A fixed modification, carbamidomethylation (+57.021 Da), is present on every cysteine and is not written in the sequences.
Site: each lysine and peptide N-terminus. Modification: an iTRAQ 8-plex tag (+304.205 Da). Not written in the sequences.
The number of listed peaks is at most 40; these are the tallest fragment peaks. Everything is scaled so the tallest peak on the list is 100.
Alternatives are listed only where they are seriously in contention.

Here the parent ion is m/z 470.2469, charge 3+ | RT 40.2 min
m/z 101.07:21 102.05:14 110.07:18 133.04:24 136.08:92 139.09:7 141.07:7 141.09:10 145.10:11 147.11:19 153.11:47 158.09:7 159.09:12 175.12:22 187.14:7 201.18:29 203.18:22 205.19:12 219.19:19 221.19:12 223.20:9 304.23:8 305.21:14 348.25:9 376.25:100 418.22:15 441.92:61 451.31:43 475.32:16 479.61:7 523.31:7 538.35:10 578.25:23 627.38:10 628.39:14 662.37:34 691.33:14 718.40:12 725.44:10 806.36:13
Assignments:
101.07  imm Q
133.04  imm C(cam)
158.09  y1-NH3
159.09  imm W
175.12  y1
348.25  a1
376.25  b1
418.22  y3
475.32  b2
578.25  y4
691.33  y5
718.40  b4
806.36  y6
Plausible peptides:
#1 AVQDLCGWR (0.99)
Modified residues: only the fixed ones
Molecular formula: C54[13C]7H97N18[15N]O17S
Calculated mass: 1407.7236 Da
Cleavages seen: 7 of 8
Precursor neutral mass: 1407.719 Da
Order taken from the database: G7-W8

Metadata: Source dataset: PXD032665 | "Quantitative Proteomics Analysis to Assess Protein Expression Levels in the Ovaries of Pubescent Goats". The origin of the sample is Capra hircus. Recorded for this sample: strain: Anhui white goat; material: ovary; itraq mix: prepubertal and pubertal ovaries. Proteins were subjected to digestion with trypsin. Measured on Q Exactive HF.